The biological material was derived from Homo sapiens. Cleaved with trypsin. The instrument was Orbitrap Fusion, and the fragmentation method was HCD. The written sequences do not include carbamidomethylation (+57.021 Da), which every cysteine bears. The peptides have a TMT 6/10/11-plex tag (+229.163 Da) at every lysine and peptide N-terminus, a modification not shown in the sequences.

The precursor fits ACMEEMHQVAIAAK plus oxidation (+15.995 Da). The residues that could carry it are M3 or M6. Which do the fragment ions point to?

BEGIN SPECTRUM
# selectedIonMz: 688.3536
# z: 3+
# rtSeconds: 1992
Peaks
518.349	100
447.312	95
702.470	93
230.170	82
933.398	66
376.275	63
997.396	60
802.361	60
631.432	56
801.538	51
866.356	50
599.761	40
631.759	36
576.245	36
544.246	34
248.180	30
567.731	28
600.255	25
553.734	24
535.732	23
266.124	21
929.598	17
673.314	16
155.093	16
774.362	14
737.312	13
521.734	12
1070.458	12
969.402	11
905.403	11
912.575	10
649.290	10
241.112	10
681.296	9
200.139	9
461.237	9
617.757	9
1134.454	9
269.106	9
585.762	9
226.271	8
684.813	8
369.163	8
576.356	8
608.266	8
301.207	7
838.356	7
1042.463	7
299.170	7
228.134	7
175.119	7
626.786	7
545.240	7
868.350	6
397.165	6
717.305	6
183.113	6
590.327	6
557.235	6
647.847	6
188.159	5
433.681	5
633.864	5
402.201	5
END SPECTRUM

The assignment to M3 agrees with b(3) at 608.266, b(4) at 737.312 and b(5) at 866.356, while the assignment to M6 does not. Assigned site M3: ACM[+15.9949]EEMHQVAIAAK.

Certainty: 99%
Assignments:
200.139,internal QV-CO
228.134,internal QV
230.170,tag ion
241.112,internal MH-CO
266.124,internal HQ
269.106,internal MH
299.170,internal QVA
301.207,b(1)
376.275,y(1)
397.165,internal MHQ
447.312,y(2)
461.237,b(2)
518.349,y(3)
567.731,b(7) 2+
608.266,b(3)
631.432,y(4)
631.759,b(8) 2+
673.314,b(4)-CH4SO
681.296,b(9) 2+
702.470,y(5)
737.312,b(4)
801.538,y(6)
802.361,b(5)-CH4SO
838.356,a(5)
866.356,b(5)
912.575,y(7)-NH3
929.598,y(7)
933.398,b(6)-CH4SO
969.402,a(6)
997.396,b(6)
1070.458,b(7)-CH4SO
1134.454,b(7)